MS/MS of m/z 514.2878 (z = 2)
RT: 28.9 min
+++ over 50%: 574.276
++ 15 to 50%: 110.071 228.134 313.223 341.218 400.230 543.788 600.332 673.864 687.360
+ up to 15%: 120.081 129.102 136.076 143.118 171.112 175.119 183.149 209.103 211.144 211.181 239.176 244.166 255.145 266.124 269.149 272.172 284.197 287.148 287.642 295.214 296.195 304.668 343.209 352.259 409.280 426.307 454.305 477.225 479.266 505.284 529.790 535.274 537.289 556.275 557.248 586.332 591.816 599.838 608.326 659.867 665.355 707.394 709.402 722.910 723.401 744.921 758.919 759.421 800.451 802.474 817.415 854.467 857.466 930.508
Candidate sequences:
  GLGLIPGGGMR 90%
Modified residues: none; Molecular formula: C44H78N14O12S; Calculated mass: 1026.5644 Da; Share of listed intensity explained: 47%; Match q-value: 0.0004; Protein's organism: Akkermansia muciniphila; Observed mass: 1026.561 Da; Residues the ladder does not order: G1-L2, G7-M10
Fragment ions: a2 (143.118) | b2 (171.112) | y1 (175.119) | int IP-CO (183.149) | int IP (211.144) | b3 (228.134) | int LGL (284.197) | y6²⁺ (287.642) | a4 (313.223) | b4 (341.218) | a5 (426.307) | b5 (454.305) | y5 (477.225) | p-H2O²⁺ (505.284) | y6-NH3 (557.248) | y6 (574.276) | y7 (687.360) | y8 (800.451) | y9 (857.466)

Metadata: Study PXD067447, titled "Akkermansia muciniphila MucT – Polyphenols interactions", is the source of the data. Sample organism: Akkermansia muciniphila ATCC BAA-835. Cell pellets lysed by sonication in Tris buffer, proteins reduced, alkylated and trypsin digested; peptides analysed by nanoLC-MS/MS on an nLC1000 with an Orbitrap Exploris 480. Sample conditions: strain: MucT (ATCC BAA-835); material: cells; medium: basal medium; treatment: vehicle control; time: 12 h. Proteolysis: trypsin. Data were collected with HCD fragmentation on Orbitrap Exploris 480.